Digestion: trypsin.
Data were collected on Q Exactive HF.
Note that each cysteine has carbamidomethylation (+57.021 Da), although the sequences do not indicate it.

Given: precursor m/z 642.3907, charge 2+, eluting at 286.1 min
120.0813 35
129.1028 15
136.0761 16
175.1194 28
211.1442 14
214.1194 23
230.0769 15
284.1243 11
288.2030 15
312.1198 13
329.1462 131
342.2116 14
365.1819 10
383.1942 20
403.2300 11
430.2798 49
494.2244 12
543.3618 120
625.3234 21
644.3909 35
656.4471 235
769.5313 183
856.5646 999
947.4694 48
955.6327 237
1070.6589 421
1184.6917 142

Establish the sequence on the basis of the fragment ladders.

Since the precursor at m/z 642.3907 has charge 2+, its neutral mass is 1282.767 Da.

Series: y; read from: C-terminus; start: water plus a proton (19.018):
y1 175.1194: +156.1016 = R
y2 288.2030: +113.0836 = L/I
y4 430.2798: +142.0768 = maybe A + A
y5 543.3618: +113.0820 = L/I
y6 656.4471: +113.0853 = L/I
y7 769.5313: +113.0842 = L/I
y8 856.5646: +87.0333 = S
y9 955.6327: +99.0681 = V
y10 1070.6589: +115.0262 = D
End of the y ladder to MH+: 213.12 = tentatively G + R, or N + V, order unknown

b ladder from the N-terminus, baseline proton = 1.007:
b2 214.1194: +213.1121 = tentatively G + R, or N + V, order unknown
b3 329.1462: +115.0268 = D

That gives (213.1121 Da)DVSLLL(142.0768 Da)LR; these steps do not settle the rest. Leu and Ile weigh the same, so both are written L.

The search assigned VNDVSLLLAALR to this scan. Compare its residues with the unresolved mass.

VN weighs 213.111, for the gap of 213.1121.
AA weighs 142.074, for the gap of 142.0768.
The peptide's calculated mass is 1282.761 Da.

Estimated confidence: 0.99
Peak identities: 175.1194 [y1]; 288.2030 [y2]; 430.2798 [y4]; 543.3618 [y5]; 656.4471 [y6]; 769.5313 [y7]; 856.5646 [y8]; 955.6327 [y9]; 1070.6589 [y10]; 214.1194 [b2]; 329.1462 [b3]; 342.2116 [y3-NH3]; 312.1198 [b3-NH3]; 230.0769 [int(ND)]